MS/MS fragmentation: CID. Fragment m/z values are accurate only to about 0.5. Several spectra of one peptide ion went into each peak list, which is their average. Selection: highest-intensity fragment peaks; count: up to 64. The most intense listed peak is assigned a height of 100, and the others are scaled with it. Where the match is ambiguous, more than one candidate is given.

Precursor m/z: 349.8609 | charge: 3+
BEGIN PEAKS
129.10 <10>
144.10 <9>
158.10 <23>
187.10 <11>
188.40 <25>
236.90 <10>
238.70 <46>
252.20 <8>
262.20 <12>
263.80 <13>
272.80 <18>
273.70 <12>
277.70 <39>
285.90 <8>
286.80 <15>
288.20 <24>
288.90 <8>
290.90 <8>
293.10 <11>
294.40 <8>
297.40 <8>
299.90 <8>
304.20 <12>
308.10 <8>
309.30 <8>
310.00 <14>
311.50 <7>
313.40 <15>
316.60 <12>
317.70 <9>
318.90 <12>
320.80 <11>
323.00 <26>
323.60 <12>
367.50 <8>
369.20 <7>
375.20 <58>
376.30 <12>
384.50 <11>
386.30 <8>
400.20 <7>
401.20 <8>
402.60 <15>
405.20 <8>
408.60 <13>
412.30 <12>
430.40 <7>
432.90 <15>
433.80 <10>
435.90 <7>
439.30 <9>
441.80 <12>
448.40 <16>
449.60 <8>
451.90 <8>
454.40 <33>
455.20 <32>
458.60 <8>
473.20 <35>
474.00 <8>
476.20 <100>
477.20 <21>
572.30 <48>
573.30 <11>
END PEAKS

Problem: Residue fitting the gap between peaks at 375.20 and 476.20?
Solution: Measured gap 101.00 versus residue mass 101.05: a match to threonine (T).

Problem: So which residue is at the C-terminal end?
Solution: Lysine [K].

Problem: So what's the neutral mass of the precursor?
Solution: Evaluating 3 × (m/z − 1.00728) gives 1046.561 Da.

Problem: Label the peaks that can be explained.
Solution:
y4	476.20
y3	375.20
b6	572.30
y4++	238.70
b6-H2O++	277.70
b5	473.20
y5++	288.20
a2 or b3++	158.10
y4 iso1	477.20
b6++	286.80
y2	262.20
y3 iso1	376.30
b6 iso1	573.30
y1-H2O	129.10
b4	386.30
y7++	367.50
b4-NH3	369.20

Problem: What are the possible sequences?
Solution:
1. KGEASVTIDK (0.99)

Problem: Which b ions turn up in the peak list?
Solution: b4, b5 and b6.

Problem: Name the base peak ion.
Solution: m/z 476.20 is labelled y4, which refers to the last 4 residues (TIDK), charge 1+.

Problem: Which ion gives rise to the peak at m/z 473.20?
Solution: The signal at m/z 473.20 corresponds to b5, namely the first 5 residues (KGEAS), charge 1+.